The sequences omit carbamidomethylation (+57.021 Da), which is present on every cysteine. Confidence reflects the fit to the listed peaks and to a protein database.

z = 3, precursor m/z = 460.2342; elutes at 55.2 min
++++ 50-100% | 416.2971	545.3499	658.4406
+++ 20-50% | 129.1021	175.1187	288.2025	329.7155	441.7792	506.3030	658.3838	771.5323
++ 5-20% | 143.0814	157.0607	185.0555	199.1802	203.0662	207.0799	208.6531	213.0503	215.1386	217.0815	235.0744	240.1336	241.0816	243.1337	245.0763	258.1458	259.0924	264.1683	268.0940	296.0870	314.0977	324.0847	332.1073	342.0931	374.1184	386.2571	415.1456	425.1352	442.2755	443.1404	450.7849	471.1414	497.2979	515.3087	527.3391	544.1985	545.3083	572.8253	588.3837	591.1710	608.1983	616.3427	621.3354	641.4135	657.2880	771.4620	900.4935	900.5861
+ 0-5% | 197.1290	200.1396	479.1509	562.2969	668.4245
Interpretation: M[Oxidation]SDEEILEKLR - near certain, 99%
Calculated monoisotopic mass: 1377.6810 Da | Mass error: -0.2 ppm | Organism: Homo sapiens | Residues whose order the peaks leave open: M1-S2
Peak identities:
175.1187	y1+
185.0555	int(SD-H2O)
200.1396	y3-NH3++
203.0662	int(SD)
207.0799	a2+
208.6531	y3++
215.1386	int(EI-CO)
217.0815	int(DE-CO)
235.0744	b2+
240.1336	int(EK-H2O)
241.0816	int(EE-H2O)
243.1337	int(EI)
245.0763	int(DE)
258.1458	int(EK)
259.0924	int(EE)
264.1683	y4-H2O++
288.2025	y2+
314.0977	int(SDE-H2O)
329.7155	y5++
332.1073	int(SDE)
374.1184	int(DEE)
386.2571	y6++
415.1456	b4-CH4SO+
416.2971	y3+
441.7792	y7-H2O++
450.7849	y7++
479.1509	b4+
506.3030	y8-H2O++
515.3087	y8++
527.3391	y4-H2O+
545.3499	y4+
572.8253	y9++
608.1983	b5+

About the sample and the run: Organism: Homo sapiens. Sample details: clinical group: histologically normal; time: adult; material: frontal cortex; extract: basic reversed-phase peptide fractionation; method: basic reversed-phase fractionation, LTQ Orbitrap Elite; fraction: 22. Digestion of the proteins employed trypsin. Note that fragmentation was by HCD.